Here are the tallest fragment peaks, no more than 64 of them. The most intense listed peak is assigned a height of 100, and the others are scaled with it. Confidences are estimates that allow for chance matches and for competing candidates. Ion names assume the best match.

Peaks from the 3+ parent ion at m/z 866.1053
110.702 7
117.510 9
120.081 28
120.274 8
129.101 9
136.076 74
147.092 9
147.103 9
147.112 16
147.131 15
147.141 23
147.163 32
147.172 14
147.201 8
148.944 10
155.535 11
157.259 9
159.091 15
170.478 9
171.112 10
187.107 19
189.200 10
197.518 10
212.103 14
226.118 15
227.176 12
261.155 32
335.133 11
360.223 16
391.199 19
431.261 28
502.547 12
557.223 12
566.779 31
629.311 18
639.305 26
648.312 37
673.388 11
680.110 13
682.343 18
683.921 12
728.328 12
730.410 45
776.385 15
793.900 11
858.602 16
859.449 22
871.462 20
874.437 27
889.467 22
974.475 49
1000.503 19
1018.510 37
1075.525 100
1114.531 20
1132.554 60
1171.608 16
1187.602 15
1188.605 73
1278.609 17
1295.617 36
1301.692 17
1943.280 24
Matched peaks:
mz,ion
147.112,y1 +K
261.155,y2 +N
360.223,y3 +V
431.261,y4 +A
673.388,y6 +LE
730.410,y7 +G
859.449,y8 +E
974.475,y9 +D
1075.525,y10 +T
1188.605,y11 +L
1301.692,y12 +L
629.311,b5
776.385,b6 +F
889.467,b7 +L
1018.510,b8 +E
1132.554,b9 +N
566.779,b9(2+)
1295.617,b10 +Y
648.312,b10(2+)
129.101,y1-H2O
871.462,b7-H2O
1000.503,b8-H2O
1114.531,b9-H2O
639.305,b10-H2O(2+)
171.112,int. GL
227.176,int. LL
391.199,int. NYL
120.081,imm. F
136.076,imm. Y
Proposed peptide: ELAK[Carboxymethyl]EFLENYLLTDEGLEAVNK (confidence 0.70)

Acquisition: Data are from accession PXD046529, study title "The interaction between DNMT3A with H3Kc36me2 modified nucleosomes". Sample: Homo sapiens. Sample conditions: material: recombinant DNMT3A1 (1-427) in complex with H3Kc36me2 nucleosomes; treatment: EDC/sulfo-NHS cross-linking; extract: gel bands above DNMT3A1 1-427, tryptic digest. The digesting enzyme was trypsin. The instrument used was Orbitrap Fusion Lumos.